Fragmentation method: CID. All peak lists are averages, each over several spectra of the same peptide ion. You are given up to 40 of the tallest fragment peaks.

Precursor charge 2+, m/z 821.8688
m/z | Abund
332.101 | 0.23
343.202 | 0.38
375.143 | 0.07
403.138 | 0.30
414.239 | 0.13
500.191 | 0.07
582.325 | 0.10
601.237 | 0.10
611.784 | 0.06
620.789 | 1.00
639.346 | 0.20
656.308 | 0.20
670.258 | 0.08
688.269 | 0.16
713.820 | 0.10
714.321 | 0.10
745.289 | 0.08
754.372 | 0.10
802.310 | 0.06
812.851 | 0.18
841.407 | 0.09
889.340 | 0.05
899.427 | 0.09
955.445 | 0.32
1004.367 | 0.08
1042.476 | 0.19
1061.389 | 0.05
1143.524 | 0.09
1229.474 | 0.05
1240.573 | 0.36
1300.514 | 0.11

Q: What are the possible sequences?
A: SEDAPTSGGSDGPAAPAR (very strong)

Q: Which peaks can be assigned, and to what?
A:
mz,ion
343.202,y(3) +PAR
414.239,y(4) +A
582.325,y(6) +PA
639.346,y(7) +G
754.372,y(8) +D
841.407,y(9) +S
955.445,y(11) +GG
1042.476,y(12) +S
1143.524,y(13) +T
1240.573,y(14) +P
620.789,y(14)++
656.308,y(15)++ +A
713.820,y(16)++ +D
332.101,b(3) +SED
403.138,b(4) +A
500.191,b(5) +P
601.237,b(6) +T
688.269,b(7) +S
745.289,b(8) +G
802.310,b(9) +G
889.340,b(10) +S
1004.367,b(11) +D
1061.389,b(12) +G
1229.474,b(14) +PA
1300.514,b(15) +A
611.784,y(14)-H2O++
670.258,b(7)-H2O
375.143,a(4)
812.851,p-H2O++
714.321,y(16)++ 13C

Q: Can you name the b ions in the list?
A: b3, b4, b5, b6, b7, b8, b9, b10, b11, b12, b14 and b15.